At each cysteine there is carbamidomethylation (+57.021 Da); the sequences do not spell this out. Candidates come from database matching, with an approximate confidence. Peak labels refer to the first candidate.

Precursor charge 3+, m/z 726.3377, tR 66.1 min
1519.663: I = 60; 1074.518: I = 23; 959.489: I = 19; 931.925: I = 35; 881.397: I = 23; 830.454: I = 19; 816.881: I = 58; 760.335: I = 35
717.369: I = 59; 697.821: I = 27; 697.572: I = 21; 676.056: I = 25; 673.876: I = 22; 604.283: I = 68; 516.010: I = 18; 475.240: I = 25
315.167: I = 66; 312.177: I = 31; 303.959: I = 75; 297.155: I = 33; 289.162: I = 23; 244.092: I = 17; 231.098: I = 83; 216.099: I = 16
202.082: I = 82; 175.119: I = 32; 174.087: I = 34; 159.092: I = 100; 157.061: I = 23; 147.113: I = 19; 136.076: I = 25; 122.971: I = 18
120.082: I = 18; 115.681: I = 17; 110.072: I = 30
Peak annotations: 175.119 -> y1; 312.177 -> y2; 475.240 -> y3; 604.283 -> y4; 717.369 -> y5; 830.454 -> y6; 959.489 -> y7; 1074.518 -> y8; 1519.663 -> y12; 760.335 -> y12++; 816.881 -> y13++; 881.397 -> y14++; 931.925 -> y15++; 202.082 -> b2; 315.167 -> b3; 297.155 -> b3-H2O; 174.087 -> a2; 216.099 -> int NE-CO; 231.098 -> int TE; 244.092 -> int NE; 110.072 -> imm H; 136.076 -> imm Y
Proposed peptide: NSITEISDNEDELLEYHR
ID confidence: confident
Not ruled out: n/a
Elemental formula: C91H141N25O37; Calculated monoisotopic mass: 2175.9920 Da; Precursor error: -0.3 ppm; Intensity explained: 68%; Backbone bonds with an ion: 13 of 17; Organism: Mus musculus; Measured neutral mass: 2175.991 Da; Stretches of unproven order: N1-S2, S7-E10

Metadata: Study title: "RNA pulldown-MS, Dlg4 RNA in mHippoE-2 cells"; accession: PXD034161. Sample species: Mus musculus. Recorded for this sample: strain: mHippoE-2; material: hippocampal cell line lysate; extract: RNA pulldown, streptavidin-agarose, biotin elution. Enzyme used for proteolysis: trypsin. Instrument = Q Exactive HF.